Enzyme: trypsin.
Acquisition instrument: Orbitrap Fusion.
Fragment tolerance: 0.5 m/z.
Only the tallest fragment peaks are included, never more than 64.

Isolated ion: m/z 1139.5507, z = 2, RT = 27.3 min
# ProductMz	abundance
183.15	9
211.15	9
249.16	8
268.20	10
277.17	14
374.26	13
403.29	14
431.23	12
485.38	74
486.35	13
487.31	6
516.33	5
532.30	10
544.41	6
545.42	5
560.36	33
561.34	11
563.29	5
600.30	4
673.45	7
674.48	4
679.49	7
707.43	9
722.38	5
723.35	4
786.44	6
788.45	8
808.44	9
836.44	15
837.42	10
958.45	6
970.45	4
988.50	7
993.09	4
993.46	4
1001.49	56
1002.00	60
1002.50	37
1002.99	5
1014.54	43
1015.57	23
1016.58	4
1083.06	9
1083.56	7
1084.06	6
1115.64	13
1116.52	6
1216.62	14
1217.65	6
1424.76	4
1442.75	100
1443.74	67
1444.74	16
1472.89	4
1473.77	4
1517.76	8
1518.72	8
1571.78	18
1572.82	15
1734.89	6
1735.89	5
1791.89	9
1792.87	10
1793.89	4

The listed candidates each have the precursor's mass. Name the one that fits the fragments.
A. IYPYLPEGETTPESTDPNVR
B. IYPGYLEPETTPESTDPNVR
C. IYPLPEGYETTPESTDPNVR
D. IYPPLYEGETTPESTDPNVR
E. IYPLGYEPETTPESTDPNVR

E: IYPLGYEPETTPESTDPNVR.

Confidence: 99%
Fragment annotation: 485.38 -> y4, 600.30 -> y5, 788.45 -> y7, 1014.54 -> y9, 1115.64 -> y10, 1216.62 -> y11, 673.45 -> y12^2, 1442.75 -> y13, 1571.78 -> y14, 786.44 -> y14^2, 1734.89 -> y15, 1791.89 -> y16, 1001.49 -> y18^2, 1083.06 -> y19^2, 277.17 -> b2, 374.26 -> b3, 487.31 -> b4, 544.41 -> b5, 707.43 -> b6, 836.44 -> b7, 1793.89 -> b16, 1424.76 -> y13-H2O, 1472.89 -> b13-H2O, 249.16 -> a2, 516.33 -> a5, 679.49 -> a6, 808.44 -> a7, 486.35 -> y4+i, 837.42 -> b7+i, 1015.57 -> y9+i, 1116.52 -> y10+i, 1217.65 -> y11+i, 1443.74 -> y13+i, 1572.82 -> y14+i, 1735.89 -> y15+i, 1792.87 -> y16+i